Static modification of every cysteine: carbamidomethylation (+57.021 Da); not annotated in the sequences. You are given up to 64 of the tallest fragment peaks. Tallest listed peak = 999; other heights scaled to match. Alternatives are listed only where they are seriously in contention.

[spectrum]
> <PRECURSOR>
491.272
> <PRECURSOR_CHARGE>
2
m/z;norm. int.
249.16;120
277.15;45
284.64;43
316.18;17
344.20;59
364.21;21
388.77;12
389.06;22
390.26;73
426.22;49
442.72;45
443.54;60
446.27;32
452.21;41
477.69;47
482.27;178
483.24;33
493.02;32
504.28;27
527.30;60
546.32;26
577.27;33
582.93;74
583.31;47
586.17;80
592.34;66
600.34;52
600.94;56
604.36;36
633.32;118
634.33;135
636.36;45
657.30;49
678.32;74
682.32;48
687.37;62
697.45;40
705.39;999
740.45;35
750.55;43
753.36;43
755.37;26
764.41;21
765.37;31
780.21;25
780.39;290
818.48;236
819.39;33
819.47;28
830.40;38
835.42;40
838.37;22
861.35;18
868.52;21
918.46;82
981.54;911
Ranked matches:
  YITK[+86.0368]GWK - 60%
  YITKGWK[+86.0368] - 25%
From protein: RNA-binding protein Ro60 (RO60, O08848)
Fragment ions (first sequence): a2 = 249.16, b2 = 277.15, y5-18^2+ = 344.20, parent-18^2+ = 482.27, b4 = 592.34, y4 = 604.36, y5-18 = 687.37, y5 = 705.39, y6 = 818.48, b6 = 835.42, parent = 981.54

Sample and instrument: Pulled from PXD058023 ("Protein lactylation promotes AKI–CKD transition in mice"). Source species: Mus musculus. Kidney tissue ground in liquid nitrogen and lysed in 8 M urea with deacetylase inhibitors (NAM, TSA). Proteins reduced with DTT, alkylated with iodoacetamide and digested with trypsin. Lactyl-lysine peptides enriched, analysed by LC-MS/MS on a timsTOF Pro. The sample: material: kidney. Enzyme used for proteolysis: trypsin. The spectra were recorded on timsTOF Pro. Fragment peaks have been charge-reduced to 1+ wherever their charge could be determined.